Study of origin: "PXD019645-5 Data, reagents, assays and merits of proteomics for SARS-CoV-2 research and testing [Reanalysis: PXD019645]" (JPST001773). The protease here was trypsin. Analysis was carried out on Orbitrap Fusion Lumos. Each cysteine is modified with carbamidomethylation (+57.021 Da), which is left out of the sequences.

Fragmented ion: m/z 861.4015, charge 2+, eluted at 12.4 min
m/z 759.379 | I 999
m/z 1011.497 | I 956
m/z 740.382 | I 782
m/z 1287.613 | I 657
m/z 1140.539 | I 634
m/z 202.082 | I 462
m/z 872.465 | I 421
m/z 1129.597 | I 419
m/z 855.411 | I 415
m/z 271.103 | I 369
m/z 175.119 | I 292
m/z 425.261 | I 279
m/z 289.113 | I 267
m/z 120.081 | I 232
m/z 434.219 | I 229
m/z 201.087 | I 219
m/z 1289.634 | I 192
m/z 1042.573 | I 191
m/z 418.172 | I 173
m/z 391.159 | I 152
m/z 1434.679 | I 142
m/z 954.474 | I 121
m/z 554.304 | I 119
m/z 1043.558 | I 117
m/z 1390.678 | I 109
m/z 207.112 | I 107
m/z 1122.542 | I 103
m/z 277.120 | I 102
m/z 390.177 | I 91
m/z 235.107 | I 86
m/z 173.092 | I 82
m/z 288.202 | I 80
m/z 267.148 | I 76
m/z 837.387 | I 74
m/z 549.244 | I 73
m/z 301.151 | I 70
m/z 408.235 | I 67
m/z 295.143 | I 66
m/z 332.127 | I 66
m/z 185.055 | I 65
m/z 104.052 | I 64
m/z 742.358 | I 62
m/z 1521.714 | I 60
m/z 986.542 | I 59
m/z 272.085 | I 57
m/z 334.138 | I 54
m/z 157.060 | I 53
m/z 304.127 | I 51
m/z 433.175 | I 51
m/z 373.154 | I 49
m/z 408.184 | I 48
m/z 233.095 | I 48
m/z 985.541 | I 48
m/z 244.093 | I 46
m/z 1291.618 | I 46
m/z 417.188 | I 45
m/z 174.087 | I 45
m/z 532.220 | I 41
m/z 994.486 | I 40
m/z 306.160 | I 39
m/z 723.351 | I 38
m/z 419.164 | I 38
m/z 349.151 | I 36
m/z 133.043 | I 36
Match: AEMTCSGILPIDQMR (99%)
Modified residues: only the fixed ones | Mass error: -3.6 ppm | Matched intensity: 35% | Bonds covered: 12 of 14 | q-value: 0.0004 | Residues the ladder does not order: A1-E2, P10-I11
Peak identities:
m/z 759.379 | I 999 | ion y_6
m/z 1011.497 | I 956 | ion ?
m/z 740.382 | I 782 | ion ?
m/z 1287.613 | I 657 | ion ?
m/z 1140.539 | I 634 | ion ?
m/z 202.082 | I 462 | ion ?
m/z 872.465 | I 421 | ion y_7
m/z 1129.597 | I 419 | ion y_10
m/z 855.411 | I 415 | ion ?
m/z 271.103 | I 369 | ion ?
m/z 175.119 | I 292 | ion y_1
m/z 425.261 | I 279 | ion ?
m/z 289.113 | I 267 | ion ?
m/z 120.081 | I 232 | ion ?
m/z 434.219 | I 229 | ion y_3
m/z 201.087 | I 219 | ion b_2
m/z 1289.634 | I 192 | ion y_11
m/z 1042.573 | I 191 | ion y_9
m/z 418.172 | I 173 | ion internal CSGI
m/z 391.159 | I 152 | ion ?
m/z 1434.679 | I 142 | ion ?
m/z 954.474 | I 121 | ion ?
m/z 554.304 | I 119 | ion ?
m/z 1043.558 | I 117 | ion ?
m/z 1390.678 | I 109 | ion y_12
m/z 207.112 | I 107 | ion ?
m/z 1122.542 | I 103 | ion ?
m/z 277.120 | I 102 | ion ?
m/z 390.177 | I 91 | ion ?
m/z 235.107 | I 86 | ion ?
m/z 173.092 | I 82 | ion a_2
m/z 288.202 | I 80 | ion ?
m/z 267.148 | I 76 | ion ?
m/z 837.387 | I 74 | ion ?
m/z 549.244 | I 73 | ion y_4
m/z 301.151 | I 70 | ion ?
m/z 408.235 | I 67 | ion ?
m/z 295.143 | I 66 | ion ?
m/z 332.127 | I 66 | ion b_3
m/z 185.055 | I 65 | ion ?
m/z 104.052 | I 64 | ion Imm-M
m/z 742.358 | I 62 | ion y_6-NH3
m/z 1521.714 | I 60 | ion y_13
m/z 986.542 | I 59 | ion y_8+i
m/z 272.085 | I 57 | ion ?
m/z 334.138 | I 54 | ion ?
m/z 157.060 | I 53 | ion ?
m/z 304.127 | I 51 | ion ?
m/z 433.175 | I 51 | ion b_4
m/z 373.154 | I 49 | ion ?
m/z 408.184 | I 48 | ion ?
m/z 233.095 | I 48 | ion ?
m/z 985.541 | I 48 | ion y_8
m/z 244.093 | I 46 | ion ?
m/z 1291.618 | I 46 | ion ?
m/z 417.188 | I 45 | ion y_3-NH3
m/z 174.087 | I 45 | ion ?
m/z 532.220 | I 41 | ion y_4-NH3
m/z 994.486 | I 40 | ion ?
m/z 306.160 | I 39 | ion y_2
m/z 723.351 | I 38 | ion ?
m/z 419.164 | I 38 | ion ?
m/z 349.151 | I 36 | ion ?
m/z 133.043 | I 36 | ion Imm-C(cam)